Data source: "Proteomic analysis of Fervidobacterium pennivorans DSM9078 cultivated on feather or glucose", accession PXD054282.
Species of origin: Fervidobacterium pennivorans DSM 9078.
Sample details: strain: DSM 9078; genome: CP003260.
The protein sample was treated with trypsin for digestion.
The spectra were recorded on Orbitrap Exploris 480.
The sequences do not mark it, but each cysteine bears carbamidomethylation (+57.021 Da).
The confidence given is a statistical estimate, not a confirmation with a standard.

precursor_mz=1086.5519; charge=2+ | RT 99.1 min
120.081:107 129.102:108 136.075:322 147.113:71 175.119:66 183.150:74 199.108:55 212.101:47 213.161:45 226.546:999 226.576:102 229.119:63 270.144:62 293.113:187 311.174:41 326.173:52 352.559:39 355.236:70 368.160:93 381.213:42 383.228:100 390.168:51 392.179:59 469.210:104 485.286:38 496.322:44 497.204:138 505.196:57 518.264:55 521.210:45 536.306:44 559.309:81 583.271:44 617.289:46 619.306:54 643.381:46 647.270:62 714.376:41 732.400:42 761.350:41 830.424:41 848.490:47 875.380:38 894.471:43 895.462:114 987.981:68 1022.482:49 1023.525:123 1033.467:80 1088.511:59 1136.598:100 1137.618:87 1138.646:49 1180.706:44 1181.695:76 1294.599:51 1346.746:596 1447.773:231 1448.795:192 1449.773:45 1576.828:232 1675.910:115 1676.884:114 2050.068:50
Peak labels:
y1 +R	175.119
y6	518.264
y7 +T	619.306
y8 +L	732.400
y9 +Y	895.462
y10 +Q	1023.525
y11 +L	1136.598
y13 +PI	1346.746
y14 +T	1447.773
y15 +E	1576.828
y16 +V	1675.910
b3 +GFY	368.160
b4 +E	497.204
y8-H2O	714.376
y17-NH3^2	894.471
a4	469.210
int(ILQ)	355.236
int(YEV)	392.179
immonium F	120.081
immonium Y	136.075
ID: GFYEVETPILQYLTGGASAR - very high
Monoisotopic mass: 2171.0899 Da
Error: -0.3 ppm
Share of listed intensity explained: 42%
Bonds covered: 12 of 19
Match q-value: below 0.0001
Protein match: Lysine--tRNA ligase (lysS, H9UDF1)
Residues: 186-205
Protein's organism: Fervidobacterium pennivorans
Neutral mass: 2171.089 Da